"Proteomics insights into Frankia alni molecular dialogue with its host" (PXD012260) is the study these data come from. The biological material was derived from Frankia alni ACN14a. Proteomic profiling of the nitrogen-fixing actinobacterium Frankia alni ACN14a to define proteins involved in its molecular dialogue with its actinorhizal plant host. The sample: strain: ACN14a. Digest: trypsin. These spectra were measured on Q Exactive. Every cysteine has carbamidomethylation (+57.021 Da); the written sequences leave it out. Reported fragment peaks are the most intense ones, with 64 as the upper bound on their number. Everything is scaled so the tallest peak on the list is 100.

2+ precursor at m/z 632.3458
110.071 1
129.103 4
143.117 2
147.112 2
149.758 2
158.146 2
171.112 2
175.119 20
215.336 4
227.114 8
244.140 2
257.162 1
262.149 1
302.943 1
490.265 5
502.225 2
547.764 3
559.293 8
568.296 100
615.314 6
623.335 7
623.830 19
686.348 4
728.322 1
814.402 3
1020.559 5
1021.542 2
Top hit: SREELAQFRK
ID confidence: confident
Close rivals: none in contention
Mods: none
Chemical formula: C54H90N18O17
Share of listed intensity explained: 32%
Backbone bonds with an ion: 6 of 9
From protein: Helicase (FRAAL0248, Q0RU19)
Position in protein: 1100-1109
Species: Frankia alni
Precursor neutral mass: 1262.677 Da
Assignments: y1 = 147.112, y8 = 1020.559, b2 = 244.140, b4 = 502.225, b5 = 615.314, b6 = 686.348, b7 = 814.402, b9++ = 559.293, y1-H2O = 129.103, b2-NH3 = 227.114, precursor-H2O++ = 623.335, precursor-NH3++ = 623.830